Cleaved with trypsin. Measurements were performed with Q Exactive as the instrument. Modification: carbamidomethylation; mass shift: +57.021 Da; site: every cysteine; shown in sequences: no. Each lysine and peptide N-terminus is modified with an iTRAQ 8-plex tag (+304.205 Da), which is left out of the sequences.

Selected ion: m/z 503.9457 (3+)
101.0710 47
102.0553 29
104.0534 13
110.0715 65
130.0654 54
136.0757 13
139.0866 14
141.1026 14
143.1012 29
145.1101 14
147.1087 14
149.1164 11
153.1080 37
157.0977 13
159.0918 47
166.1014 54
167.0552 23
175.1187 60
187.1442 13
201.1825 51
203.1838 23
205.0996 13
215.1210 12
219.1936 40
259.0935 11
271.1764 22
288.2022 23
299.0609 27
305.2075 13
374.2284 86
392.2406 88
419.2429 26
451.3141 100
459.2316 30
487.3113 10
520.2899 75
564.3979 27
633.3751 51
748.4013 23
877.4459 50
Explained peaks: 175.1187 = y1 +R, 288.2022 = y2 +L, 419.2429 = y3 +M, 520.2899 = y4 +T, 392.2406 = b1 +S, 633.3751 = b3 +LQ, 748.4013 = b4 +D, 877.4459 = b5 +E, 271.1764 = y2-17, 487.3113 = b2-18, 101.0710 = imm Q, 102.0553 = imm E, 104.0534 = imm M
Candidate: SLQDELTMLR
Estimated confidence: 99%
Modifications: only the fixed ones; Calculated monoisotopic mass: 1508.8175 Da; Matched intensity: 38%; Cleavages seen: 8 of 9; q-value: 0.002; Observed mass: 1508.815 Da